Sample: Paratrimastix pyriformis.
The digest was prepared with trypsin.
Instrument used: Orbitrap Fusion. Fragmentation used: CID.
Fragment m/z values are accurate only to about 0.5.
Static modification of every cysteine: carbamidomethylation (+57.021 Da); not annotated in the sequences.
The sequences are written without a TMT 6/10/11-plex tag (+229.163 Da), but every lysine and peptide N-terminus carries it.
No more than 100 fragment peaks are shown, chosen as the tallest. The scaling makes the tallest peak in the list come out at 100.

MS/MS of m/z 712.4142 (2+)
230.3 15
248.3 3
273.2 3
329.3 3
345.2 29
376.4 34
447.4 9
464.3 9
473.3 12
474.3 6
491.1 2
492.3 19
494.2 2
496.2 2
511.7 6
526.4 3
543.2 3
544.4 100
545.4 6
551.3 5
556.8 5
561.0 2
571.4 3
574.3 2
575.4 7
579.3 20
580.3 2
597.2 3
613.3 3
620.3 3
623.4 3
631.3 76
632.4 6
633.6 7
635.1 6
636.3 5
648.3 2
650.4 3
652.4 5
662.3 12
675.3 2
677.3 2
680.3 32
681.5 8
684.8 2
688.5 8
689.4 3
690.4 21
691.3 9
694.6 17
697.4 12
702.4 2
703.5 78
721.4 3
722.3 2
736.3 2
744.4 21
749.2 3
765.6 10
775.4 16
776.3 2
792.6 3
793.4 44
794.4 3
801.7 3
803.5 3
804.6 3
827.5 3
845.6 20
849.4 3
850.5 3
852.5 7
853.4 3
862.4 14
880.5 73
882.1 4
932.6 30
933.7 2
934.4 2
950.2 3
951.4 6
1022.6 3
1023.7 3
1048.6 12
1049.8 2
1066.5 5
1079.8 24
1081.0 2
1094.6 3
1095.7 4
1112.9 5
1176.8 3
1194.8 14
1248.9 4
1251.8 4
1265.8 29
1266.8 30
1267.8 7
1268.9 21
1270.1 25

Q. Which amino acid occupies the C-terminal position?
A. Lysine, i.e. K.

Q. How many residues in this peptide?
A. Residue count: 9.

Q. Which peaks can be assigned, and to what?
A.
- y1, 376.4
- y2, 447.4
- y3, 544.4
- y4, 631.3
- y5, 744.4
- y6, 845.6
- y7, 932.6
- y8, 1079.8
- b1, 345.2
- b2, 492.3
- b3, 579.3
- b4, 680.3
- b5, 793.4
- b6, 880.5
- b8, 1048.6
- y3-H2O, 526.4
- y4-H2O, 613.3
- y6-H2O, 827.5
- b5-H2O, 775.4
- b6-H2O, 862.4
- a2, 464.3
- a3, 551.3
- a4, 652.4
- a6, 852.5
- prec-H2O++, 703.5
- y3 isotope, 545.4
- b3 isotope, 580.3
- y4 isotope, 632.4
- b4 isotope, 681.5
- b5-H2O isotope, 776.3
- b5 isotope, 794.4
- y7 isotope, 933.7
- b8 isotope, 1049.8

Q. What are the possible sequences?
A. {"DFSTLSPAK": 0.99}

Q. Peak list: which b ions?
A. b1, b2, b3, b4, b5, b6 and b8.